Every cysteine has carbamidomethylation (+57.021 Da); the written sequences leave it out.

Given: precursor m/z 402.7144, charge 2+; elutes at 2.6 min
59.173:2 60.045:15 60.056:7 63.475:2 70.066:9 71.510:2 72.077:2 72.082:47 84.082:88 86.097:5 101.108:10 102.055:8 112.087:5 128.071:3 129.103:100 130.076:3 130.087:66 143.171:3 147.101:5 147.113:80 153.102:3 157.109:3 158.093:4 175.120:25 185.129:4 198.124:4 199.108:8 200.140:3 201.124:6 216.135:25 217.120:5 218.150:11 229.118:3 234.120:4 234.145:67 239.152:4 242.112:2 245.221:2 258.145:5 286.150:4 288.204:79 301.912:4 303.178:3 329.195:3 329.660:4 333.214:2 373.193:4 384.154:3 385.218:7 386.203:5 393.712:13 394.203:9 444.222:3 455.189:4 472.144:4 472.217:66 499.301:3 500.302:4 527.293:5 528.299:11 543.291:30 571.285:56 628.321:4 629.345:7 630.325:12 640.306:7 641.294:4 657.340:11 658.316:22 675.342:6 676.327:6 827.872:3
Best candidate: REDAVSK
Posterior probability: 85%
Competing matches: none of these - 15%
Precursor mass error: +0.6 ppm | Explained intensity: 72% | Cleavages seen: 4 of 6 | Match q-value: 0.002 | Taxon: Homo sapiens
Matched peaks: 60.045 = imm S | 72.082 = imm V | 84.082 = imm K-NH3 | 101.108 = imm K | 102.055 = imm E | 112.087 = imm R-NH3 | 129.103 = y1-H2O | 130.087 = y1-NH3 | 147.113 = y1 | 216.135 = y2-H2O | 217.120 = y2-NH3 | 234.145 = y2 | 258.145 = internal AVS | 286.150 = b2 | 329.660 = b6++ | 333.214 = y3 | 384.154 = b3-NH3 | 393.712 = precursor-H2O++ | 394.203 = precursor-NH3++ | 444.222 = a4 | 455.189 = b4-NH3 | 472.217 = b4 | 543.291 = a5 | 571.285 = b5 | 630.325 = a6 | 640.306 = b6-H2O | 641.294 = b6-NH3 | 658.316 = b6

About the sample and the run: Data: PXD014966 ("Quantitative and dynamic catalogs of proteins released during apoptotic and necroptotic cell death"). Species: Homo sapiens. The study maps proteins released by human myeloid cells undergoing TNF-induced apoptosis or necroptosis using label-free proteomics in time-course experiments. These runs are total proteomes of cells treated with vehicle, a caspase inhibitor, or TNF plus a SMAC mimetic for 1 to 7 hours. The peptides come from proteins digested with trypsin. Which fragmentation method? HCD.